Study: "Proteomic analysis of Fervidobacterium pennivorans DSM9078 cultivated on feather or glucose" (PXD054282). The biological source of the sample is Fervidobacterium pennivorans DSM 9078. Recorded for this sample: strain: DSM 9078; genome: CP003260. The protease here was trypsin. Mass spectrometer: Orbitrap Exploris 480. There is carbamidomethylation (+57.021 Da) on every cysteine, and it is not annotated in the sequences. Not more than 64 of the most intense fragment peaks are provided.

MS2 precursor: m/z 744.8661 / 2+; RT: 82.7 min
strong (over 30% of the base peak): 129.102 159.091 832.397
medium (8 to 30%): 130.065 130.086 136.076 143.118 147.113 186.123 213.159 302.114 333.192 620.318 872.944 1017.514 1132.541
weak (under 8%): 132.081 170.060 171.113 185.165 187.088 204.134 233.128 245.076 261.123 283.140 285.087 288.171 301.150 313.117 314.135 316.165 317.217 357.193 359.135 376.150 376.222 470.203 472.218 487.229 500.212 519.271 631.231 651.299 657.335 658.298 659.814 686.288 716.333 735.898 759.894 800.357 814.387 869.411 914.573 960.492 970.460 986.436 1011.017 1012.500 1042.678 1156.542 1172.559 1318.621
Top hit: GLWDGKPDTWWK (0.99)
Mass error: -1.4 ppm
Matched intensity: 72%
Bonds covered: 9 of 11
Cleavage: one end was not made by the enzyme
Residues the ladder does not order: G1-L2, P7-D8
Marked peaks:
147.113	y1
333.192	y2
519.271	y3
620.318	y4
832.397	y6
960.492	y7
1017.514	y8
1132.541	y9
1318.621	y10
659.814	y10++
171.113	b2
357.193	b3
472.218	b4
657.335	b6
869.411	b8
970.460	b9
1156.542	b10
129.102	y1-H2O
130.086	y1-NH3
316.165	y2-NH3
814.387	y6-H2O
651.299	y10-NH3++
143.118	a2
186.123	GK internal
301.150	DGK internal
302.114	WD internal
314.135	PDT internal
359.135	WDG internal
487.229	WDGK internal
500.212	PDTW internal
686.288	PDTWW internal
159.091	immonium W